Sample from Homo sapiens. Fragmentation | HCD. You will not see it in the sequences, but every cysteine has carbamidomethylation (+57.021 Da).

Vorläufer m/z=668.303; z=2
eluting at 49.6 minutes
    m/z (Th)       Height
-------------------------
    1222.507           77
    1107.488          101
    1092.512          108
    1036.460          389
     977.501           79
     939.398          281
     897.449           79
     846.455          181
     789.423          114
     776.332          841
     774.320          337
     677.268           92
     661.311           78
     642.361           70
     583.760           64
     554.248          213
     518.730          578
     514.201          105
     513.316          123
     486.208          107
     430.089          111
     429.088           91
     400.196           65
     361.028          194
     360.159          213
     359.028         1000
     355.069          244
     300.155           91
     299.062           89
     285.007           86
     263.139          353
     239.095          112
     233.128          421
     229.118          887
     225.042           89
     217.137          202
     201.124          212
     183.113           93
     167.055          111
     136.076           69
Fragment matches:
- imm Y, 136.076
- a2, 201.124
- b2, 229.118
- y2, 263.139
- b3, 300.155
- y3, 400.196
- N[+0.9840]FNH internal, 514.201
- y8²⁺, 518.730
- y9²⁺, 554.248
- y5, 661.311
- PYN[+0.9840]FNH internal, 774.320
- y6, 776.332
- y7, 939.398
- y8, 1036.460
- y9, 1107.488
- y10, 1222.507
Call: LDAPYN[+0.9840]FNHPF
Assignment confidence: 0.90
Lower-ranked matches: LDAPYNFN[+0.9840]HPF 0.10
Molecular formula: C64H82N14O18
Calculated monoisotopic mass: 1334.5932 Da
Matched intensity: 53%
Protein match: Hepatocyte nuclear factor 3-gamma (FOXA3, P55318)
Protein positions: 294-304
Species: Homo sapiens
Residues the ladder does not order: F7-N8, P10-F11